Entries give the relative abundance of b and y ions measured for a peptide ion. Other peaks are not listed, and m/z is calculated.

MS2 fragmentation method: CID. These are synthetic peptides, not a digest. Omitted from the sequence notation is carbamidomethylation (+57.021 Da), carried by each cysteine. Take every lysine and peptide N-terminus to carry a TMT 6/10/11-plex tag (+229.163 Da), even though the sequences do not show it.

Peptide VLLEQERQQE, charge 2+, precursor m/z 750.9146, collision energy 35
{329.239, 539} (b1);
{442.323, 490} (b2);
{549.329, 490} (b7++);
{555.407, 460} (b3);
{560.279, 500} (y4);
{586.799, 30} (y9++);
{613.359, 320} (b8++);
{677.388, 999} (b9++);
{684.449, 829} (b4);
{689.321, 150} (y5);
{812.508, 330} (b5);
{817.380, 460} (y6);
{941.551, 559} (b6);
{946.422, 440} (y7);
{1059.506, 460} (y8);
{1097.652, 100} (b7);
{1172.591, 859} (y9);
{1225.710, 70} (b8)

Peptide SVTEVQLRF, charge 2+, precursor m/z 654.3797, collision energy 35
{317.202, 170} (b1);
{322.187, 30} (y2);
{416.271, 160} (b2);
{435.271, 60} (y3);
{517.318, 170} (b3);
{563.330, 100} (y4);
{571.840, 999} (b8++);
{662.398, 500} (y5);
{745.429, 390} (b5);
{791.441, 90} (y6);
{873.488, 529} (b6);
{892.489, 280} (y7);
{986.572, 180} (b7);
{991.557, 170} (y8)

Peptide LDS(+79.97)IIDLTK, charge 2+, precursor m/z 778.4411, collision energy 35
{343.254, 80} (b1);
{376.276, 200} (y1);
{458.281, 619} (b2);
{477.323, 190} (y2);
{549.804, 60} (y7++);
{590.407, 919} (y3);
{607.318, 10} (y8++);
{625.280, 20} (b3);
{705.434, 310} (y4);
{738.364, 999} (b4);
{818.518, 310} (y5);
{851.448, 180} (b5);
{931.603, 430} (y6);
{966.475, 400} (b6);
{1079.559, 100} (b7);
{1098.601, 280} (y7);
{1180.606, 10} (b8);
{1213.628, 30} (y8)

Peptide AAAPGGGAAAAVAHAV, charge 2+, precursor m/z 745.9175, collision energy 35
{301.207, 40} (b1);
{326.182, 60} (y3);
{372.244, 40} (b2);
{397.219, 50} (y4);
{443.282, 90} (b3);
{496.288, 20} (y5);
{567.325, 20} (y6);
{638.362, 180} (y7);
{651.859, 539} (b14++);
{654.377, 10} (b6);
{687.378, 999} (b15++);
{709.399, 10} (y8);
{711.399, 20} (b7);
{782.436, 20} (b8);
{853.473, 50} (b9);
{924.510, 60} (b10);
{995.547, 100} (b11);
{1048.553, 110} (y13);
{1094.616, 200} (b12);
{1119.591, 10} (y14);
{1165.653, 330} (b13);
{1190.628, 50} (y15)

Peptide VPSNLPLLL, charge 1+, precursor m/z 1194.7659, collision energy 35
{455.323, 130} (y4);
{513.323, 30} (b3);
{568.407, 20} (y5);
{627.366, 420} (b4);
{740.450, 999} (b5);
{837.503, 50} (b6);
{866.535, 689} (y8);
{950.587, 420} (b7);
{1063.671, 949} (b8)

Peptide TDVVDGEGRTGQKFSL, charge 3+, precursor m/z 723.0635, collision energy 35
{331.218, 40} (b1);
{446.245, 340} (b2);
{505.298, 10} (y7++);
{545.313, 140} (b3);
{579.801, 50} (b9++);
{583.348, 20} (y8++);
{611.859, 589} (y9++);
{630.325, 20} (b10++);
{644.382, 150} (b4);
{658.836, 30} (b11++);
{676.380, 10} (y10++);
{704.891, 699} (y11++);
{723.460, 10} (y4);
{759.409, 999} (b5);
{762.404, 50} (y12++);
{811.939, 60} (y13++);
{816.430, 60} (b6);
{851.519, 20} (y5);
{861.473, 310} (y14++);
{901.494, 20} (b13++);
{908.540, 80} (y6);
{918.986, 170} (y15++);
{945.473, 290} (b7);
{975.028, 10} (b14++);
{1002.494, 30} (b8);
{1009.588, 120} (y7);
{1408.775, 20} (y11)

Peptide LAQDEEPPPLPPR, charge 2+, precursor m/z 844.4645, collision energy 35
{343.254, 70} (b1);
{369.224, 70} (y3);
{414.291, 50} (b2);
{542.350, 70} (b3);
{579.361, 20} (y5);
{657.377, 380} (b4);
{676.414, 30} (y6);
{773.467, 999} (y7);
{786.419, 140} (b5);
{902.509, 50} (y8);
{915.462, 639} (b6);
{1012.515, 50} (b7);
{1031.552, 240} (y9);
{1146.579, 60} (y10);
{1274.638, 30} (y11);
{1319.704, 100} (b10);
{1345.675, 110} (y12);
{1513.810, 20} (b12)

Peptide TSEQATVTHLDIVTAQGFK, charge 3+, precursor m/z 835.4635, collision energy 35
{376.276, 100} (y1);
{523.344, 90} (y2);
{547.292, 30} (b3);
{580.366, 380} (y3);
{592.809, 120} (b9++);
{649.351, 230} (b10++);
{675.351, 20} (b4);
{706.865, 999} (b11++);
{708.424, 340} (y4);
{729.419, 40} (y11++);
{746.388, 30} (b5);
{763.407, 789} (b12++);
{779.461, 270} (y5);
{812.941, 390} (b13++);
{847.436, 50} (b6);
{863.465, 140} (b14++);
{880.001, 30} (y14++);
{880.509, 480} (y6);
{898.983, 130} (b15++);
{946.504, 100} (b7);
{963.013, 400} (b16++);
{979.577, 270} (y7);
{991.523, 170} (b17++);
{1047.552, 120} (b8);
{1065.057, 130} (b18++);
{1092.661, 90} (y8);
{1184.611, 10} (b9);
{1207.688, 160} (y9);
{1320.772, 50} (y10)

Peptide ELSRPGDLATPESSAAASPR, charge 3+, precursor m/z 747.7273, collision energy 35
{272.172, 20} (y2);
{358.219, 90} (b4++);
{359.213, 80} (b1);
{430.241, 30} (y4);
{435.256, 20} (b6++);
{472.297, 60} (b2);
{486.741, 60} (y10++);
{492.769, 999} (b7++);
{501.278, 80} (y5);
{537.265, 40} (y11++);
{549.311, 70} (b8++);
{559.329, 50} (b3);
{572.315, 50} (y6);
{572.783, 30} (y12++);
{584.830, 110} (b9++);
{635.354, 310} (b10++);
{659.347, 70} (y7);
{715.430, 170} (b4);
{791.917, 50} (b13++);
{835.433, 70} (b14++);
{869.504, 80} (b6);
{870.952, 110} (b15++);
{875.422, 30} (y9);
{885.442, 60} (y18++);
{906.470, 200} (b16++);
{941.989, 240} (b17++);
{972.474, 380} (y10);
{984.531, 40} (b7);
{985.505, 160} (b18++);
{1034.031, 130} (b19++);
{1073.522, 80} (y11);
{1144.559, 50} (y12);
{1168.652, 20} (b9);
{1257.643, 350} (y13);
{1269.700, 40} (b10);
{1526.745, 50} (y16)

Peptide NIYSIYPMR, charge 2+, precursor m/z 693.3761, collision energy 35
{306.159, 10} (y2);
{340.183, 10} (y5++);
{344.213, 659} (b1);
{403.212, 210} (y3);
{457.297, 440} (b2);
{566.276, 240} (y4);
{620.361, 340} (b3);
{679.360, 220} (y5);
{707.393, 390} (b4);
{766.392, 430} (y6);
{820.477, 739} (b5);
{929.455, 909} (y7);
{983.540, 999} (b6);
{1042.539, 410} (y8);
{1080.593, 50} (b7);
{1211.633, 190} (b8)